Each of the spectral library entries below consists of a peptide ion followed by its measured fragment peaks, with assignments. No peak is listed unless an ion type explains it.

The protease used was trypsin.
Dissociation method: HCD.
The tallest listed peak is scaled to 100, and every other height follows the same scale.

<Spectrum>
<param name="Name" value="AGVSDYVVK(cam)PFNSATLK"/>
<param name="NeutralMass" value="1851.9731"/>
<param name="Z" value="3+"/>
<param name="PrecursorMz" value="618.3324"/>
<mz_array>147.113 200.139 228.134 260.197 297.155 361.245 366.129 378.164 465.197 531.798 581.339 630.869 633.356 780.424 813.429 813.930 877.476 1062.593 1161.666</mz_array>
<intensity_array>11 27 15 9 5 9 35 10 30 13 5 8 8 7 21 29 100 28 19</intensity_array>
<ion>"y1" "a3" "b3" "y2" "b4-18" "y3" "internal SDY" "internal DYV" "internal VSDY" "y9(2+)" "y10(2+)" "y11(2+)" "y6" "y7" "y14(2+)" "y14(2+) isotope" "y8" "y9" "y10"</ion>
</Spectrum>
Conf.: good, 90%

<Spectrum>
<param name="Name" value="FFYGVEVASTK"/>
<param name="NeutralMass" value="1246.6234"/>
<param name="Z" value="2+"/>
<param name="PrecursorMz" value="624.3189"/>
<mz_array>147.112 157.097 201.122 221.092 229.118 248.161 267.149 286.140 295.144 320.162 335.193 368.163 385.210 406.229 449.204 505.296 634.342 733.410 790.432 953.493 1100.559</mz_array>
<intensity_array>7 2 3 6 3 7 100 3 30 3 14 3 3 19 9 17 23 11 57 64 8</intensity_array>
<ion>"y1" "internal GV" "internal VE-28" "internal YG" "internal VE" "y2" "a2" "internal GVE" "b2" "internal YGV" "y3" "internal FYG" "internal GVEV" "y4" "internal YGVE" "y5" "y6" "y7" "y8" "y9" "y10"</ion>
</Spectrum>
Conf.: firm, 99%